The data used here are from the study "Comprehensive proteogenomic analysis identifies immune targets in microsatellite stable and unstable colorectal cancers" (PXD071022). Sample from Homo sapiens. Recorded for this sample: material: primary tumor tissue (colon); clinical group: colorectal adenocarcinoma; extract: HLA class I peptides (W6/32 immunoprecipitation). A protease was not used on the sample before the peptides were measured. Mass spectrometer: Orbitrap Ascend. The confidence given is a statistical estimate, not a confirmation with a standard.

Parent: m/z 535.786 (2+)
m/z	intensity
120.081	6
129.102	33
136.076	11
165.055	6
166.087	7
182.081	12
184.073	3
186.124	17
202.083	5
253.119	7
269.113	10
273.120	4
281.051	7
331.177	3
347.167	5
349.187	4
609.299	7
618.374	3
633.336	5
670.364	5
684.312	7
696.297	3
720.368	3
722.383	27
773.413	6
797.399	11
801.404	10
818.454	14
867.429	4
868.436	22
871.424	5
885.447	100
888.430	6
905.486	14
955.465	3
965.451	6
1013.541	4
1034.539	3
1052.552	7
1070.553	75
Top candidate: GKYLRAESF - confident, 99%
Modifications: none | Chemical formula: C49H75N13O14 | Intensity explained: 47% | Protein's organism: Homo sapiens | Precursor neutral mass: 1069.557 Da | Order not fixed by the main ion series: A6-E7
Marked peaks: y7 (885.45); y6 (722.38); b2 (186.12); b7 (818.45); b8 (905.49); imm Y (136.08); y2 (253.12); y5 (609.30); y1 (166.09); imm F (120.08); y8 (1013.54); b3 (349.19); y7-H2O (867.43); b3-H2O (331.18); b5 (618.37)
Probable co-eluting peptide: NSALRQMSY (2+, m/z 535.26): y1 (182.08); b2 (202.08); y2 (269.11); b3 (273.12); b6 (670.36); y5 (684.31); y6 (797.40); b7 (801.40); y7 (868.44); y8 (955.47)